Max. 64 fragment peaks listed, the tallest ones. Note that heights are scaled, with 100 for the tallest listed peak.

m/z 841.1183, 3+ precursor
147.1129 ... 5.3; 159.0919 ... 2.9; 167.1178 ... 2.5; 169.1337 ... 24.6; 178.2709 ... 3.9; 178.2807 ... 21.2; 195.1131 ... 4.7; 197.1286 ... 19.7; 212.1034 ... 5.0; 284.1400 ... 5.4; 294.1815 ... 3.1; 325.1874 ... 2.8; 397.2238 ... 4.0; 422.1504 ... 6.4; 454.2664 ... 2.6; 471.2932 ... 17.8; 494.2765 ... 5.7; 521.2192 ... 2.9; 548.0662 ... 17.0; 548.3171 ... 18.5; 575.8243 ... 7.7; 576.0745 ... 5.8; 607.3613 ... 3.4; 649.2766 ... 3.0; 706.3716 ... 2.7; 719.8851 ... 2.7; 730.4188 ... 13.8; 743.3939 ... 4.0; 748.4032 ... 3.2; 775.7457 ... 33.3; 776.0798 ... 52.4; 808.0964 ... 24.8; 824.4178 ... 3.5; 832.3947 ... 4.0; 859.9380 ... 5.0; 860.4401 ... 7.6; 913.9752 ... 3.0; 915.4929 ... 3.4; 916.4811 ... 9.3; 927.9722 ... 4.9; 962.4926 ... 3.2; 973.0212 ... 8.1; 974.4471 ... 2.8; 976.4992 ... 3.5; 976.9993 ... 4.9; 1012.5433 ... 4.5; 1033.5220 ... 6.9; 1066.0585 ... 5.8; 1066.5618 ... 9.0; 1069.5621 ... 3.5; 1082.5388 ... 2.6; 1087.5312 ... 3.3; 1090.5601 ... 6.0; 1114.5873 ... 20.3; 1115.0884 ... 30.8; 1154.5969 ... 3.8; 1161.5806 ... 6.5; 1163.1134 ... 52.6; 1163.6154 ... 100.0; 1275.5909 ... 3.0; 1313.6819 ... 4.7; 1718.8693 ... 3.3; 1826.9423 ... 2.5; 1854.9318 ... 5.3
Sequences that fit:
* VPPPWLIAMQRYGPPPSYPNLK	99%
Elemental formula: C121H181N29O28S | Calculated monoisotopic mass: 2520.3352 Da | Explained intensity: 71% | Measured neutral mass: 2520.333 Da | Order taken from the database: M9-Y12, P15-Y18, P19-L21
Identified fragments:
y20++ iso1: 1163.6154
y20++: 1163.1134
y20+++ iso1: 776.0798
y20+++: 775.7457
y19++ iso1: 1115.0884
y21+++: 808.0964
a2: 169.1337
y19++: 1114.5873
b2: 197.1286
y4: 471.2932
y16++: 916.4811
y18++ iso1: 1066.5618
y17++: 973.0212
y15++ iso1: 860.4401
y18++: 1066.0585
internal-PPWL: 494.2765
y1: 147.1129
y15++: 859.9380
y9: 1012.5433
internal-PWL: 397.2238
y19+++: 743.3939
y20-NH3++: 1154.5969
y10: 1069.5621
y14++: 824.4178
internal-PPWLI: 607.3613
y8: 915.4929
y15: 1718.8693
b3: 294.1815
imm. W: 159.0919
internal-PNL: 325.1874
y4-NH3: 454.2664

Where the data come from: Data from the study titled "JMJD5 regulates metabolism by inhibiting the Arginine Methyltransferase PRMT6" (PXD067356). The study's record names Homo sapiens and Mus musculus. The study asks how the dioxygenase JMJD5 acts on its targets and identifies arginine hydroxylation of ISY1, which then inhibits PRMT6. These runs analyse ISY1 in the presence of wild-type or catalytically dead JMJD5, in triplicate, presumably to detect the JMJD5-dependent hydroxylation. Experimental condition: genotype: JMJD5 wild type. Digest: trypsin. Instrument: Orbitrap Fusion Lumos, HCD.